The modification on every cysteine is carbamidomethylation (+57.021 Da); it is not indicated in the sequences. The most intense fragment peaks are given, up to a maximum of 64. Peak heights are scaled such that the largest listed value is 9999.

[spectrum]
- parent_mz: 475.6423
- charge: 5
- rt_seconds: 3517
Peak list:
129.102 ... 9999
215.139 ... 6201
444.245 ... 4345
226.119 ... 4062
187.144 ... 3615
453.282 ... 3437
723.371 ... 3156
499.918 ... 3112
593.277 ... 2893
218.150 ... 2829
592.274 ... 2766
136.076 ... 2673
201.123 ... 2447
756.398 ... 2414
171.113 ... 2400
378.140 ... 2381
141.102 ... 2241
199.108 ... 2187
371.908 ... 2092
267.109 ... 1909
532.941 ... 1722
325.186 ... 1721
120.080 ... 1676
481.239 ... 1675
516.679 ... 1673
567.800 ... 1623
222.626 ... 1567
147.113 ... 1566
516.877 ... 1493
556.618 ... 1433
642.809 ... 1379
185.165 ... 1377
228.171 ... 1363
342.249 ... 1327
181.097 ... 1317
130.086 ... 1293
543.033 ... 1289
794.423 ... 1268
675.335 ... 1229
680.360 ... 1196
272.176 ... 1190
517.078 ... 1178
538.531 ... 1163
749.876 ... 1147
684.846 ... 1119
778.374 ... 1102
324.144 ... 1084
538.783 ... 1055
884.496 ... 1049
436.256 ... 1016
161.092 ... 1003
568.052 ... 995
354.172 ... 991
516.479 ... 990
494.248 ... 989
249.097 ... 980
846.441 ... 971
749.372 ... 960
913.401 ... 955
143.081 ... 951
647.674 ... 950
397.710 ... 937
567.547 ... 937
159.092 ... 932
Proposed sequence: IWHHTFYNELRVAPEEHPV
Estimated probability: 60%
Peak labels: 120.080 immonium F, 136.076 immonium Y, 159.092 immonium W, 215.139 y2, 272.176 a2, 354.172 y6 2+, 481.239 y4, 499.918 b11 3+, 532.941 b12 3+, 556.618 b13 3+, 592.274 y5-H2O, 675.335 b5, 749.372 b11 2+, 749.876 b11 2+ 13C, 778.374 y7

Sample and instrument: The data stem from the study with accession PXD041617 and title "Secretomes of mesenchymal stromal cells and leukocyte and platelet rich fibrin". This one is from Homo sapiens. Experimental condition: material: L-PRF conditioned medium; extract: conditioned medium, 3 kDa ultrafiltration. The protein sample was treated with trypsin for digestion. Setup: LTQ Orbitrap Elite, HCD.